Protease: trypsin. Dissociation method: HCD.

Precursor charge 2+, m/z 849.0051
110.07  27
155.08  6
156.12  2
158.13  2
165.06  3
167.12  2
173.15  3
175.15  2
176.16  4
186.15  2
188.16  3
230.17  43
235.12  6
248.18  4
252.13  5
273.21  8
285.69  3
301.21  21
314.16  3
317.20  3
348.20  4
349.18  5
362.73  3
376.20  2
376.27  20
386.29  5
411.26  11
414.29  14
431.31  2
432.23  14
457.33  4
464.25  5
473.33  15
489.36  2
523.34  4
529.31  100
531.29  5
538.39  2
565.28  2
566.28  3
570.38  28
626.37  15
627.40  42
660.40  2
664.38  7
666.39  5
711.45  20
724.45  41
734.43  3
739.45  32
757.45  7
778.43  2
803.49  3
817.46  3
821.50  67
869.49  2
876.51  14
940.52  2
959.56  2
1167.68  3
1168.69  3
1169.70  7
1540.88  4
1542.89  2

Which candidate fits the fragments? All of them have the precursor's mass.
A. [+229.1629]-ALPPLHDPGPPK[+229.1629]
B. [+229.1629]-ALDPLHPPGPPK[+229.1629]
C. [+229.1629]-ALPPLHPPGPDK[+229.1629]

B - [+229.1629]-ALDPLHPPGPPK[+229.1629]. Count of matched b and y ions: 7 for A, 14 for B and 3 for C.

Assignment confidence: firm, 99%
Labelled peaks:
376.27: y1
473.33: y2
570.38: y3
627.40: y4
724.45: y5
821.50: y6
411.26: y6(2+)
1168.69: y9
301.21: b1
414.29: b2
529.31: b3
626.37: b4
739.45: b5
876.51: b6
273.21: a1
386.29: a2
711.45: a5
155.08: PG internal
235.12: HP internal
252.13: PPG internal
348.20: PLH internal
349.18: PPGP internal
110.07: immonium H
230.17: tag ion